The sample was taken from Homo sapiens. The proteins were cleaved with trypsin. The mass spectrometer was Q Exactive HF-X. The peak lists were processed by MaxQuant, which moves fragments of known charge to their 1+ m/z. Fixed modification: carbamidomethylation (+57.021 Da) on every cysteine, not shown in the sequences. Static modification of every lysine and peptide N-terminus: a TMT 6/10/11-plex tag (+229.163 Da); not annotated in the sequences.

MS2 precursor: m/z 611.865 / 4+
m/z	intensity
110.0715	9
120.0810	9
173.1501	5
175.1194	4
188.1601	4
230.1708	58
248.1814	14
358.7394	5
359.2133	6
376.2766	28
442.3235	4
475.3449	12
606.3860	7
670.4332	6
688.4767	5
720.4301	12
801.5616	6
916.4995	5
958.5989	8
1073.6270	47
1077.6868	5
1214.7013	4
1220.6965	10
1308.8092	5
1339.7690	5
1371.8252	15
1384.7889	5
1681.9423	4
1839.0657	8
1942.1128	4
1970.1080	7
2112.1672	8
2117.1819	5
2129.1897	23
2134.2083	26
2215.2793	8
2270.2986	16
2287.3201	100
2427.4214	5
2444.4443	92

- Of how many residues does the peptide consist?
  A total of 12 residues.

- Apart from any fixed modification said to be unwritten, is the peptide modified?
  No, none to report.

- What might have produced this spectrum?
  EKLEDFFKNMVK [99%]

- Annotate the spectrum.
  120.0810 immonium F | 230.1708 intact tag | 358.7394 b2++ | 359.2133 b1 | 376.2766 y1 | 475.3449 y2 | 606.3860 y3 | 688.4767 a2 | 720.4301 y4 | 801.5616 a3 | 958.5989 b4 | 1073.6270 b5 | 1077.6868 y5 | 1220.6965 b6 | 1371.8252 y7 | 1839.0657 b9 | 1942.1128 a10 | 1970.1080 b10 | 2444.4443 precursor

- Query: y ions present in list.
  y1, y2, y3, y4, y5 and y7.

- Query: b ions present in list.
  b1, b2, b4, b5, b6, b9 and b10.